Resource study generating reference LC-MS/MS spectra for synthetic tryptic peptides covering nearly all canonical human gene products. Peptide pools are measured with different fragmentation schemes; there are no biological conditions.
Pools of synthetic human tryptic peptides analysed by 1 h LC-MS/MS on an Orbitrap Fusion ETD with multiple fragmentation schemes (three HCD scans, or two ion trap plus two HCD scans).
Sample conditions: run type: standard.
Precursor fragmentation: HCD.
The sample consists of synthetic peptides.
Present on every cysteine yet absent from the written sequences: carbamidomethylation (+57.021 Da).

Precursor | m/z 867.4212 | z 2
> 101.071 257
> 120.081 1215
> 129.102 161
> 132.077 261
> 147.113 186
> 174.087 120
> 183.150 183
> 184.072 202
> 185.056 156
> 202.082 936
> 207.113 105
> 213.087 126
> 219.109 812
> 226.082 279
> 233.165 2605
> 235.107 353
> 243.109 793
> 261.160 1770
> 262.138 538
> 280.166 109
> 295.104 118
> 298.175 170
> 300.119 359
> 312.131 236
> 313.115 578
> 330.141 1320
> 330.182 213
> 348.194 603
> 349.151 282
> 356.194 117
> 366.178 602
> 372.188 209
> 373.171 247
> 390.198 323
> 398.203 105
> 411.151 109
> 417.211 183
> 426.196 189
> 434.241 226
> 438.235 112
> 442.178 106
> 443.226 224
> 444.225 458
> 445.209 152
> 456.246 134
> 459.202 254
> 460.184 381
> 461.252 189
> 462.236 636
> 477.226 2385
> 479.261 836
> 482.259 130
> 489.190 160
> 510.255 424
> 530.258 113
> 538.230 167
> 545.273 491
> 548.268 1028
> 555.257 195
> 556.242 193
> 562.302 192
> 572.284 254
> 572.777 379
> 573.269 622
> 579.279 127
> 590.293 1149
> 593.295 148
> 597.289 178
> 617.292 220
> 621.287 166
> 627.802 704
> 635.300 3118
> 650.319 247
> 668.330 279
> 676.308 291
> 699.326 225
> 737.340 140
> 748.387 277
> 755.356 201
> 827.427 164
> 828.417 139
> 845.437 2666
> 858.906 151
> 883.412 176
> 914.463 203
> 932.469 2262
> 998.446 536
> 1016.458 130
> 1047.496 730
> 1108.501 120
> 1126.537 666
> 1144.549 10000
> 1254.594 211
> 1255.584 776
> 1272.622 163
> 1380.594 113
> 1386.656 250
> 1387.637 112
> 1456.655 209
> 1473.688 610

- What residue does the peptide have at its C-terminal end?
  Lysine (K)

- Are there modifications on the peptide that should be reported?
  None.

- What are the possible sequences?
  IFSNQPDSPISASQDK (prob. 99%)

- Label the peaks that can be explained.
  101.071 (imm Q), 120.081 (imm F), 129.102 (y1-H2O), 147.113 (y1), 174.087 (internal SN-CO), 184.072 (internal SN-H2O), 202.082 (internal SN), 207.113 (internal FS-CO), 213.087 (internal PD), 233.165 (a2), 235.107 (internal FS), 243.109 (internal NQ), 261.160 (b2), 262.138 (y2), 280.166 (internal SPI-H2O), 298.175 (internal SPI), 300.119 (internal PDS), 312.131 (internal SNQ-H2O), 330.141 (internal SNQ), 330.182 (b3-H2O), 348.194 (b3), 349.151 (internal FSN), 372.188 (y3-H2O), 373.171 (y3-NH3), 390.198 (y3), 434.241 (a4), 444.225 (b4-H2O), 445.209 (b4-NH3), 456.246 (internal PISAS), 462.236 (b4), 477.226 (y4), 510.255 (internal PDSPI), 530.258 (y5-H2O), 548.268 (y5), 562.302 (a5), 572.284 (b5-H2O), 572.777 (y11++), 573.269 (b5-NH3), 590.293 (b5), 597.289 (internal PDSPIS), 617.292 (y6-H2O), 627.802 (y12-H2O++), 635.300 (y6), 737.340 (y14++), 748.387 (y7), 827.427 (y8-H2O), 828.417 (y8-NH3), 845.437 (y8), 858.906 (p-NH3++), 914.463 (y9-H2O), 932.469 (y9), 1047.496 (y10), 1126.537 (y11-H2O), 1144.549 (y11), 1254.594 (y12-H2O), 1255.584 (y12-NH3), 1386.656 (y13), 1456.655 (y14-NH3), 1473.688 (y14)